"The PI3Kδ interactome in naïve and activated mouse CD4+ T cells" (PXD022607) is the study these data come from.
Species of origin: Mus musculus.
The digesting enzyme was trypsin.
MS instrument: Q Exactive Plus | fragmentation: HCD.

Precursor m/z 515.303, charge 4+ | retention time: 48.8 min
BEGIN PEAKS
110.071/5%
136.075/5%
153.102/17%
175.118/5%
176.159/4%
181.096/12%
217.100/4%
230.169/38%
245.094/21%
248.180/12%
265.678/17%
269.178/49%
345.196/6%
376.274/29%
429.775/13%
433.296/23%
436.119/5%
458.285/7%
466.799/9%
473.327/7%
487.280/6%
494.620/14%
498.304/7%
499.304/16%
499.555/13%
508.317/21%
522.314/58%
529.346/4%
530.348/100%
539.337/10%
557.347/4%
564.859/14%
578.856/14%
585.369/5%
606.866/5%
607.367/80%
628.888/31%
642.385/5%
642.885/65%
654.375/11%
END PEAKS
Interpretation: [+229.1629]-D[+57.0215]VK[+229.1629]GQIGAPM[+15.9949]PGK[+229.1629] 50%
Identified fragments:
  376.274 y1 +K[+229.1629]
  433.296 y2 +G
  530.348 y3 +P
  265.678 y3^2+
  429.775 b3^2+ +[+229.1629]-D[+57.0215]VK[+229.1629]
  458.285 b4^2+ +G
  522.314 b5^2+ +Q
  578.856 b6^2+ +I
  607.367 b7^2+ +G
  642.885 b8^2+ +A
  499.304 p-64^4+
  217.100 int(PM[+15.9949]-28)
  245.094 int(PM[+15.9949])
  230.169 whole tag
  499.555 p-64^4+ 13C